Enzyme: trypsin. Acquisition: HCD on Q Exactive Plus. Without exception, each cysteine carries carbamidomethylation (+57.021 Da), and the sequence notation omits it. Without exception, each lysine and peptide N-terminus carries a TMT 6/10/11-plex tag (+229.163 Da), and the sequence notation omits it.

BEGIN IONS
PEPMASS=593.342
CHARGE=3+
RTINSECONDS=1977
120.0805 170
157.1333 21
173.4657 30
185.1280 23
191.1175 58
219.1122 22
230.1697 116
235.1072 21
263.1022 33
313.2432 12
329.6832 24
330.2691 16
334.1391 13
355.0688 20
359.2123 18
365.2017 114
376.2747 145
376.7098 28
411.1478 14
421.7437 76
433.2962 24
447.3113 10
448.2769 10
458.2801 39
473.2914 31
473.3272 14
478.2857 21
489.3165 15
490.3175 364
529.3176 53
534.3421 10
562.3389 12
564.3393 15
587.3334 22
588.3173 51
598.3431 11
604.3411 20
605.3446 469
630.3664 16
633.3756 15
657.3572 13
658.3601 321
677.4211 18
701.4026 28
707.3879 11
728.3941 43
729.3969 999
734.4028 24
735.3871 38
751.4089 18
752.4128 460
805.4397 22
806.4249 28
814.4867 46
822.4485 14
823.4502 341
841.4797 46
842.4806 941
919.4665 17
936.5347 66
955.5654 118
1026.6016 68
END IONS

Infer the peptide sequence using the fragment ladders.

A precursor at m/z 593.342 with charge 3+ means a neutral mass of 1777.004 Da.

The y-ion series, read from the C-terminus, with a start of 19.018 (water plus a proton):
y1 376.2747: +357.2569 = K(+229.16)
y2 490.3175: +114.0428 = N
y3 605.3446: +115.0271 = D
y4 752.4128: +147.0682 = F
y5 823.4502: +71.0374 = A
y6 936.5347: +113.0845 = L/I
Interval from the last y ion to the full peptide (MH+): 841.48 = unidentified residues

The b series is read from the N-terminus and starts from a proton (1.007):
b1 359.2123: +358.2050 = E with the terminal +229.16
b2 458.2801: +99.0678 = V
b3 529.3176: +71.0375 = A
b4 658.3601: +129.0425 = E
b5 729.3969: +71.0368 = A
b6 842.4806: +113.0837 = L/I
b7 955.5654: +113.0848 = L/I
b8 1026.6016: +71.0362 = A

Result: EVAEALLAFDNK, 1777.003 Da (calculated). Caveat: nothing in these steps tells L from I.

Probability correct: 99%
Peak assignments:
* 120.0805 = F immonium
* 157.1333 = internal AL-CO
* 185.1280 = internal AL
* 191.1175 = internal AF-CO
* 219.1122 = internal AF
* 230.1697 = intact tag
* 235.1072 = internal FD-CO
* 263.1022 = internal FD
* 334.1391 = internal AFD
* 359.2123 = b1
* 376.2747 = y1
* 376.7098 = y4^2
* 458.2801 = b2
* 473.2914 = y2-NH3
* 490.3175 = y2
* 529.3176 = b3
* 587.3334 = precursor-H2O^3
* 588.3173 = y3-NH3
* 605.3446 = y3
* 630.3664 = a4
* 658.3601 = b4
* 701.4026 = y11-H2O^2
* 729.3969 = b5
* 734.4028 = y4-H2O
* 735.3871 = y4-NH3
* 752.4128 = y4
* 805.4397 = y5-H2O
* 806.4249 = y5-NH3
* 814.4867 = a6
* 823.4502 = y5
* 842.4806 = b6
* 936.5347 = y6
* 955.5654 = b7
* 1026.6016 = b8